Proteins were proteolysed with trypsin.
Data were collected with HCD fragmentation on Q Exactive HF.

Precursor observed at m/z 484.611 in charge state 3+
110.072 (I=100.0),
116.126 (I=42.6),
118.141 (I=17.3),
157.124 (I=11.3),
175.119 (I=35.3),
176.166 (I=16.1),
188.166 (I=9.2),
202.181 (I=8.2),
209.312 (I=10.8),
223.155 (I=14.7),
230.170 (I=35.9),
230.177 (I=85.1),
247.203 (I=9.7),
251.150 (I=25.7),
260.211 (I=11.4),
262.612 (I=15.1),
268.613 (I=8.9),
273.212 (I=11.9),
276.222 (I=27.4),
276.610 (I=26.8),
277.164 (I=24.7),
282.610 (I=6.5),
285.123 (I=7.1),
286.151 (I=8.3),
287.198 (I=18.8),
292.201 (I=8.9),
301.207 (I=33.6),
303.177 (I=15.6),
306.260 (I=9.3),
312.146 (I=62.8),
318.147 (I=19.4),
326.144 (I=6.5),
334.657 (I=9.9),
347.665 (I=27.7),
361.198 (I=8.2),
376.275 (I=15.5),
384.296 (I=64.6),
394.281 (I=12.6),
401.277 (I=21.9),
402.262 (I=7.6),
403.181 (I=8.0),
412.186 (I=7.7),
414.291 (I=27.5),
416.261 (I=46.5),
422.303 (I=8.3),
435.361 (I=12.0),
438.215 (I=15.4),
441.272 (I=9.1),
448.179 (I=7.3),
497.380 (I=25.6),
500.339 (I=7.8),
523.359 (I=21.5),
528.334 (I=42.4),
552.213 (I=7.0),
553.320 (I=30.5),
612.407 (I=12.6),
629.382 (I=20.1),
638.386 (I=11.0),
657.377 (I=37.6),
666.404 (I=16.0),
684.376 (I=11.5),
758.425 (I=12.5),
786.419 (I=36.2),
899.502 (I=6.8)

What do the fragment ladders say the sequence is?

The precursor has m/z 484.611 and charge 3+, which gives a neutral mass of 1450.811 Da.

We read the y series from the C-terminus, starting from water plus a proton (19.018):
y1 175.119: +156.101 = R
y2 303.177: +128.058 = Q
y3 416.261: +113.084 = L/I
y4 553.320: +137.059 = H
y5 666.404: +113.084 = L/I
Subtracting the last y ion from MH+: 785.41 = an open gap

b series, N-terminal residue first, counted from a proton (1.007):
b1 301.207: +300.200 = A with the terminal +229.16
b2 414.291: +113.084 = L/I
b3 528.334: +114.043 = N
b4 657.377: +129.043 = E
b5 786.419: +129.042 = E
b6 899.502: +113.083 = L/I

The match is [TMT6plex]-ALNEELHLQR (calculated mass 1450.810 Da). Note that the steps do not separate L from I.

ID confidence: 99%
Identified fragments: 110.072 is imm H | 416.261 is y3 | 528.334 is b3 | 657.377 is b4 | 786.419 is b5 | 230.170 is whole tag | 175.119 is y1 | 301.207 is b1 | 553.320 is y4 | 414.291 is b2 | 277.164 is y4^2 | 629.382 is a4 | 666.404 is y5 | 303.177 is y2 | 758.425 is a5 | 273.212 is a1 | 286.151 is y2-NH3 | 500.339 is a3 | 899.502 is b6